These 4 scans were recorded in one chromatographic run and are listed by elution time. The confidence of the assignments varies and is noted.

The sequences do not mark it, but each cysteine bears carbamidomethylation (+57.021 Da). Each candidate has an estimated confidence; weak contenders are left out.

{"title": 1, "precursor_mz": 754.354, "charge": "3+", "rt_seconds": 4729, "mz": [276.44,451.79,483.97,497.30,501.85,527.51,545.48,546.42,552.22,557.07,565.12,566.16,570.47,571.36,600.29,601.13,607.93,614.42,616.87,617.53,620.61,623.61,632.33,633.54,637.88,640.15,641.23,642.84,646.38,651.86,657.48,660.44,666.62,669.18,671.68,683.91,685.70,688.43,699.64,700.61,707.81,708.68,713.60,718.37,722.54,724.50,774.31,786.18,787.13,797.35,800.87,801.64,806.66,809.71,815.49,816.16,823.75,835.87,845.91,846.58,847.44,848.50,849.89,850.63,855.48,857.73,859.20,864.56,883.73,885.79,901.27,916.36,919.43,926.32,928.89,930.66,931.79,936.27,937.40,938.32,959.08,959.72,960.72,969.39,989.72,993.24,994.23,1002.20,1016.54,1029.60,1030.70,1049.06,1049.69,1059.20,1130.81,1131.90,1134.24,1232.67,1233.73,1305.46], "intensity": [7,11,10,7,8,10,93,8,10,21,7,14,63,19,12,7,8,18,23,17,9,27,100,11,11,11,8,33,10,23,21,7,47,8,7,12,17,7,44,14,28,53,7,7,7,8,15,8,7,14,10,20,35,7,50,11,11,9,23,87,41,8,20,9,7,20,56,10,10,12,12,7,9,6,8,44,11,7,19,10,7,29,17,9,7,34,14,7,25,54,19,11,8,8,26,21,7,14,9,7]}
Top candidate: GSGGEEEKGVVTN(deam)GLDVSPGDEK, probable, 95%
Calculated mass: 2260.0343 Da
Fragment matches: 632.33 is y6+, 545.48 is y5+, 846.58 is y8+, 859.20 is b18++, 1029.60 is b11+, 708.68 is b15++, 815.49 is b17++, 666.62 is y13++, 699.64 is b15-H2O++, 930.66 is b10+, 847.44 is y8+ isotope, 806.66 is b17-H2O++, 959.72 is y9+, 623.61 is b13++, 1130.81 is b12+, 1016.54 is y10+, 616.87 is y12++, 651.86 is b14++, 1131.90 is b12+ isotope, 614.42 is y6-H2O+ or b13-H2O++, 960.72 is y9+ isotope, 566.16 is b12++, 1232.67 is y12+, 931.79 is b10+ isotope, 527.51 is y5-H2O+, 646.38 is b7+, 1233.73 is y12+ isotope, 1059.20 is y21++, 546.42 is y5+ isotope, 276.44 is y2+, 936.27 is b20++, 713.60 is y7-H2O+, 1002.20 is y19++

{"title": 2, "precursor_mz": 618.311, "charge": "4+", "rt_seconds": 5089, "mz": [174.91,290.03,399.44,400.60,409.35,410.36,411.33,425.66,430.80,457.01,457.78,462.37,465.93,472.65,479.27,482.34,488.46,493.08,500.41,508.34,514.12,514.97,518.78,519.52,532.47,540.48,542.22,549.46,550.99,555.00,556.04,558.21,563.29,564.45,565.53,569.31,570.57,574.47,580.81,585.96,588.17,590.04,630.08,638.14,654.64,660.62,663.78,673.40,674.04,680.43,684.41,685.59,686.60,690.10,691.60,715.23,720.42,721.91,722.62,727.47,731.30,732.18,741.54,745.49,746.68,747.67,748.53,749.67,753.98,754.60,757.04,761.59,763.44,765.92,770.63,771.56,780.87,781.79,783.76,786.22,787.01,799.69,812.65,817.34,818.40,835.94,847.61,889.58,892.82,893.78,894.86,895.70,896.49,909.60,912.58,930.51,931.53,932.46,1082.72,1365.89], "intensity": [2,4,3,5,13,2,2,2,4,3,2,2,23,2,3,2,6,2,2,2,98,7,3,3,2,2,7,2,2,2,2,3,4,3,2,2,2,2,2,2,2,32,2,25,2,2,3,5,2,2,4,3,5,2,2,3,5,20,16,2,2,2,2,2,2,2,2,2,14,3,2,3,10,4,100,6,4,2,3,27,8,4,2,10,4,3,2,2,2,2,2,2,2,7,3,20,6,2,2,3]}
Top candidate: IPN(deam)KFQSDPPAPSDDSIKIEDR, uncertain, 50%; or IPNKFQ(deam)SDPPAPSDDSIKIEDR, outside chance, 30%; or IPNKFQSDPPAPSDDSIKIEDR via the M+1 peak, outside chance, 10%
Fragment matches for the first candidate: 770.63 is y14++, 514.12 is y14+++, 590.04 is b11-H2O++, 638.14 is y11++, 721.91 is y13++, 753.98 is y20+++, 290.03 is y2+, 532.47 is y4+

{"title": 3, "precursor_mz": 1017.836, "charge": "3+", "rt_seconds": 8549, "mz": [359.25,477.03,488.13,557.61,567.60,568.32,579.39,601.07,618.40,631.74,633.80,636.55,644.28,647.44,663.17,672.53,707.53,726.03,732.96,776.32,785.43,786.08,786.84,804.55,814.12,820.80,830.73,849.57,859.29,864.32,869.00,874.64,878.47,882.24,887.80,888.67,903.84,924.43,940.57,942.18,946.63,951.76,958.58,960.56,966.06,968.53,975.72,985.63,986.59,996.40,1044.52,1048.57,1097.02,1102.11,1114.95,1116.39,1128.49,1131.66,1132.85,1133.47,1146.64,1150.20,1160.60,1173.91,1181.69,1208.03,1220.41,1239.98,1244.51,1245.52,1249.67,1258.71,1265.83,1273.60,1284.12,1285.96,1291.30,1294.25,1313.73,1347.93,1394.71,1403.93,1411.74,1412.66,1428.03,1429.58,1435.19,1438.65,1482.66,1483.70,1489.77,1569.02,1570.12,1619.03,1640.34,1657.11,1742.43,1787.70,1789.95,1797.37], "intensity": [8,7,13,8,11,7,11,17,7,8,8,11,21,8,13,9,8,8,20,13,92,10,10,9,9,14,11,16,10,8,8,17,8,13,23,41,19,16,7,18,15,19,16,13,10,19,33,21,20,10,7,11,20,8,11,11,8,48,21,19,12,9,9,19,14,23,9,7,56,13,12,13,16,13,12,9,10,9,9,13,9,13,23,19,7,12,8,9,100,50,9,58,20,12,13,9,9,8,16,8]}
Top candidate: YGKDATNVGDEGGFAPNILEN(deam)SEALELVK, probable, 90%
Calculated mass: 3050.4720 Da
Fragment matches: 1482.66 is b15+, 785.43 is y14++, 1483.70 is b15+ isotope, 888.67 is y8+, 1411.74 is b14+, 985.63 is y9-H2O+, 1412.66 is b14+ isotope, 951.76 is y18++ or b19-H2O++, 849.57 is b8+, 1181.69 is b23-H2O++, 960.56 is b19++, 1403.93 is b27++, 636.55 is b6+, 672.53 is y6+, 1102.11 is y21++, 359.25 is y3+, 618.40 is b6-H2O+

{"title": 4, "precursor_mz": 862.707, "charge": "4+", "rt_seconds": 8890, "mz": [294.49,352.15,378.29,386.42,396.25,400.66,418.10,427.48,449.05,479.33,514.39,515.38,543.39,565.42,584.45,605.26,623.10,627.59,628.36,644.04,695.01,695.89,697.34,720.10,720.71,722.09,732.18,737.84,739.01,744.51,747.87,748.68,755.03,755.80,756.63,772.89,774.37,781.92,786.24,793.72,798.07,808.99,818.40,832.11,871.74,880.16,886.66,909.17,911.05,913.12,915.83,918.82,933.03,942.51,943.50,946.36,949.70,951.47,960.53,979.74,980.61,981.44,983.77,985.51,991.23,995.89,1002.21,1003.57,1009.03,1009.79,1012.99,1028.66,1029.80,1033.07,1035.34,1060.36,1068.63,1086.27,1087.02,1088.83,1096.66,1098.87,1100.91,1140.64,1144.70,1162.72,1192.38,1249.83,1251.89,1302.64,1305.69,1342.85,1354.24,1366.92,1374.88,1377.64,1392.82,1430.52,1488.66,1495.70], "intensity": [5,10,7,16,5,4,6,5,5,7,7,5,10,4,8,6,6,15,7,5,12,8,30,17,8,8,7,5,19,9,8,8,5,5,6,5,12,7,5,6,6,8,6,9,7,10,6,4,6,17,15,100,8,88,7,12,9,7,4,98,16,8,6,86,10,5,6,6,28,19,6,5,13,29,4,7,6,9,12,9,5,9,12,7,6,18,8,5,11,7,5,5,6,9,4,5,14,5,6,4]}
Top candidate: MGYAAEAPYDAIHVGAAAPVVPQALIDQLKPGGR via the M+1 peak, probable, 85%; or something unlisted, outside chance, 15%
Calculated mass: 3445.7816 Da
Fragment matches: 918.82 is y27+++, 979.74 is y20++, 942.51 is y28+++, 985.51 is y29+++, 697.34 is y13++, 1009.03 is y30+++, 386.42 is y4+, 915.83 is y18++, 627.59 is y6+, 1392.82 is y13+, 1087.02 is y32+++, 352.15 is b3+, 880.16 is y17++, 832.11 is y25+++, 1088.83 is y22-H2O++, 584.45 is y11++, 514.39 is y5+, 983.77 is y9+, 1096.66 is y10+, 1377.64 is y27++, 1374.88 is y13-H2O+

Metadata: This one is from Bos taurus. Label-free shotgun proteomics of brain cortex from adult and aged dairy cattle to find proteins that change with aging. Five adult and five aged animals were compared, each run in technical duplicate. Conditions of this sample: material: brain cortex; health: healthy; treatment: adult (7-12 years). Protein cleavage by trypsin. Instrument and fragmentation method: LTQ Orbitrap, CID. Fragment masses are of low resolution, good to about 0.5 m/z.